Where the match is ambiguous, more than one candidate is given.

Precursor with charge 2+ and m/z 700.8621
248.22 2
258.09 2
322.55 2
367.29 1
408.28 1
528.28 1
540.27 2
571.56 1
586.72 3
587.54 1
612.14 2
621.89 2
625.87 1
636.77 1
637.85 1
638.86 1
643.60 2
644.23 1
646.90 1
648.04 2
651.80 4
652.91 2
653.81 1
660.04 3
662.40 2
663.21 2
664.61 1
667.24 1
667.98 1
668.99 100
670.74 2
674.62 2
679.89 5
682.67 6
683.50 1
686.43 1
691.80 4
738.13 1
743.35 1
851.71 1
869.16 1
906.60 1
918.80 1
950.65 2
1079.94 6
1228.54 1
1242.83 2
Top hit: [TMT6plex]-HQNELVEM[Oxidation]R
Match probability: 90%
Chemical formula: C55[13C]4H98N17[15N]O19S
Theoretical neutral mass: 1399.7081 Da
Mass error: +1.1 ppm
Share of listed intensity explained: 3%
Backbone bonds with an ion: 1 of 8
Protein's organism: Paratrimastix pyriformis
Precursor neutral mass: 1399.710 Da
Fragment matches: b7+ (1079.94)

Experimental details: This sample is of Paratrimastix pyriformis origin. Sample conditions: material: cells; tmt channels: differential centrifugation subcellular fractions (LOPIT). Proteins were proteolysed with trypsin. Acquisition details: instrument Orbitrap Fusion, fragmentation CID. Fragment tolerance: 0.5 m/z.